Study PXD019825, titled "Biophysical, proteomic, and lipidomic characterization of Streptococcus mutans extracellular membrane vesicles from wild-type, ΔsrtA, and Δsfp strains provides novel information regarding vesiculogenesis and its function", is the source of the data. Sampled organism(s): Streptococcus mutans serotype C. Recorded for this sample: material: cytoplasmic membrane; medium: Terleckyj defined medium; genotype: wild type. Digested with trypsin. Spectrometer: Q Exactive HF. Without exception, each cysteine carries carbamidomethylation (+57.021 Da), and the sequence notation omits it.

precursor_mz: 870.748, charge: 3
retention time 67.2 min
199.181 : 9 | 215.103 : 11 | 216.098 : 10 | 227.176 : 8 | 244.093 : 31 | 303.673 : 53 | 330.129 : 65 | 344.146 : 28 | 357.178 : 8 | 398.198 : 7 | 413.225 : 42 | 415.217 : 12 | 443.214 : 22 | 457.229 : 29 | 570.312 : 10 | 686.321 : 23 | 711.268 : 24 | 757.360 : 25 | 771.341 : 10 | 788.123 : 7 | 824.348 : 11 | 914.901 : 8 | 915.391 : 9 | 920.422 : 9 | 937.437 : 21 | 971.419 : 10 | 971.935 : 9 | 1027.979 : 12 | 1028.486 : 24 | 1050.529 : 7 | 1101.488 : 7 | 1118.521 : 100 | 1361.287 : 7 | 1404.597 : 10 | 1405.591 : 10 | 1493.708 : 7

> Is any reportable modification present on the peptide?
No modifications to list.

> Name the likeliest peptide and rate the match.
1. VDDLLLITADHGNDPTYAGTDHTR (confidence 0.99)

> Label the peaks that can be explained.
1118.521 = y10, 330.129 = b3, 413.225 = y3, 457.229 = internal DDLL, 344.146 = internal DDL, 757.360 = y7, 1028.486 = y19²⁺ isotope, 686.321 = y6, 443.214 = b4, 415.217 = a4, 1027.979 = y19²⁺, 215.103 = b2, 771.341 = y14²⁺, 199.181 = internal LL-CO, 920.422 = y8, 914.901 = y17²⁺, 227.176 = internal LL, 1101.488 = y10-NH3

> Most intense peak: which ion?
The annotation at m/z 1118.521 is y10, which stands for the last 10 residues (PTYAGTDHTR), charge 1+.

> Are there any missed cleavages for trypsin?
None.

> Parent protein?
Phosphopentomutase (deoB, Q8DTU0), residues 330 to 353.

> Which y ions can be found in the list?
y3, y6, y7, y8, y10, y14, y17 and y19.